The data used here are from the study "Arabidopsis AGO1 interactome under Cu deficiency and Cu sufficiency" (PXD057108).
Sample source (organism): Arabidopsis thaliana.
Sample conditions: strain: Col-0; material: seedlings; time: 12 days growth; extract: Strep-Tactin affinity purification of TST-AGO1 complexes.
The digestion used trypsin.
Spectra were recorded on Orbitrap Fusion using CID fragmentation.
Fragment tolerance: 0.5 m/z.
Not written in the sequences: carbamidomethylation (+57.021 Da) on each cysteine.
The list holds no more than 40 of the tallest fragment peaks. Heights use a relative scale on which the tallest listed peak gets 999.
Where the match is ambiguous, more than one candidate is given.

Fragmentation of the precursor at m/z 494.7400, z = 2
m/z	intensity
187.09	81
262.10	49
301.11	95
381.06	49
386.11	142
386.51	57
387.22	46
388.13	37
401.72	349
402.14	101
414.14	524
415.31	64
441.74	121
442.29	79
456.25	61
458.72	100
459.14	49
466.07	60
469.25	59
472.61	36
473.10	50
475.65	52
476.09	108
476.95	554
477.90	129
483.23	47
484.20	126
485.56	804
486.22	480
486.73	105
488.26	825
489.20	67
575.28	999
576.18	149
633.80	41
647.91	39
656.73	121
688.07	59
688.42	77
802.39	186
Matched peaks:
262.10 y2
488.26 y4
575.28 y5
688.42 y6
802.39 y7
401.72 y7++
187.09 b2
301.11 b3
414.14 b4
483.23 b5-H2O
484.20 b5-NH3
485.56 prec-H2O++
415.31 b4 M+1
489.20 y4 M+1
576.18 y5 M+1
Matches:
  GENLSPESR [almost certain, 99%]
Modified residues: none; Theoretical neutral mass: 987.4621 Da; Precursor mass error: +3.3 ppm; Explained intensity: 62%; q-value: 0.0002; Measured neutral mass: 987.465 Da; Order not shown by the fragments: G1-E2, P6-E7, S8-R9